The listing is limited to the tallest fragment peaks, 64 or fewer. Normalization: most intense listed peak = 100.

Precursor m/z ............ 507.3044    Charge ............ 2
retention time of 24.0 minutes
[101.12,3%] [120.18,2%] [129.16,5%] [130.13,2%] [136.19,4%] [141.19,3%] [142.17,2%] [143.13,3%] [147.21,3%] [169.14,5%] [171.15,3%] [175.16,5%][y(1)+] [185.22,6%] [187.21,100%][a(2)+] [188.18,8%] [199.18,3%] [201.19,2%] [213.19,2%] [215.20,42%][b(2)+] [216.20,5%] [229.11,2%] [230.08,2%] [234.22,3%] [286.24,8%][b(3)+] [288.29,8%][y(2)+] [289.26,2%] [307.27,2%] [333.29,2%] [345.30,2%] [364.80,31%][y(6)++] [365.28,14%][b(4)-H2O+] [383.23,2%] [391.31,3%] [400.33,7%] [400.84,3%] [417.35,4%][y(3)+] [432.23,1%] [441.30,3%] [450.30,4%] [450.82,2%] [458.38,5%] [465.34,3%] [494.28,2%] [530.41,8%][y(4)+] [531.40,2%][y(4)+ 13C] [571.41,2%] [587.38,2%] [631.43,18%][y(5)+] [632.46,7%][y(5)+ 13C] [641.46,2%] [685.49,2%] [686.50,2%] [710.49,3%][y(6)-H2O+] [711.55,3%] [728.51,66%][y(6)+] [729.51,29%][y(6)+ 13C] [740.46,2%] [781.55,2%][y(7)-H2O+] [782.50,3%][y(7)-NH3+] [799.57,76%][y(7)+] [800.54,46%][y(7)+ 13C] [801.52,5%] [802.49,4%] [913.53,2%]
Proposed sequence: TIAPTLELR, near certain
Modified residues: none
Elemental formula: C45H80N12O14
Bonds covered: 7 of 8
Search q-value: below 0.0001
Protein match: Uncharacterized protein (Nmar_0478, A9A188)
Species: Nitrosopumilus maritimus
Stretches of unproven order: T1-I2

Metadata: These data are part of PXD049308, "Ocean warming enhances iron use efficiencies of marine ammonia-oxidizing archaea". Species sampled: Nitrosopumilus maritimus SCM1. Recorded for this sample: strain: SCM1; material: whole cells; medium: trace metal clean medium with 1 mM ammonia. The peptides come from proteins digested with trypsin. The instrument in this experiment was Orbitrap Fusion. Low-resolution MS/MS; allow 0.5 m/z on fragment masses.